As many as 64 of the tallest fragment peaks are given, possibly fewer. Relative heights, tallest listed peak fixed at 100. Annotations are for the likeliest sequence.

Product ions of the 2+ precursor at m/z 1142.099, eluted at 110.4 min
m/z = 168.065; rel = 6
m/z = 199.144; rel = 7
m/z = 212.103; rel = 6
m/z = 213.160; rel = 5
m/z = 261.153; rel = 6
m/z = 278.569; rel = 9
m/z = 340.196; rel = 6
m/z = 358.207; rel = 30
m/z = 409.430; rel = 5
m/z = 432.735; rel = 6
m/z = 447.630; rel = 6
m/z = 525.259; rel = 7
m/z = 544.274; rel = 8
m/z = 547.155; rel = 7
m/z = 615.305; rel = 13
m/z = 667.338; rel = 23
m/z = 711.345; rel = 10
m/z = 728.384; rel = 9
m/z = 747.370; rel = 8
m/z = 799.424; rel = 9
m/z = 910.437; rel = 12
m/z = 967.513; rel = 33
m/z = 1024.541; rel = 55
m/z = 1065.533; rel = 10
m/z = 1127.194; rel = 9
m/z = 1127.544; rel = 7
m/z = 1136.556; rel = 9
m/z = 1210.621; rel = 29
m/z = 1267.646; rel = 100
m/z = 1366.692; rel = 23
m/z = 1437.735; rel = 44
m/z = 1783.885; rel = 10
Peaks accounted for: y13 = 1267.646 | y11 = 1024.541 | y15 = 1437.735 | y10 = 967.513 | y3 = 358.207 | y12 = 1210.621 | y14 = 1366.692 | y6 = 615.305 | y18 = 1783.885 | y7 = 728.384 | y8 = 799.424 | y5 = 544.274 | b7 = 747.370 | b2 = 199.144 | y3-H2O = 340.196 | y2 = 261.153 | internal-PN = 212.103 | internal-VI = 213.160
First choice: VVITSSC(+57.02)VAVGWGPAALAADPNK - firm
Chemical formula: C101H163N27O31S
Intensity explained: 76%
Bond coverage: 15 of 22
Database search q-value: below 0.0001
From protein: NAD-dependent epimerase/dehydratase domain-containing protein (MEDL_32712, A0A8S3SEA7)
Species: Mytilus edulis
Precursor neutral mass: 2282.183 Da
Order not fixed by the main ion series: I3-S5, S6-C7, P14-A15, A19-D20, N22-K23

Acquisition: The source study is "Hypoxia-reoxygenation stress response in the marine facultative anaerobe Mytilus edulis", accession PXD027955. Sample source (organism): Mytilus edulis. Recorded for this sample: material: digestive gland mitochondria; extract: phosphoprotein enrichment; treatment: normoxic control. Protease for the digest: trypsin. Which instrument? Q Exactive.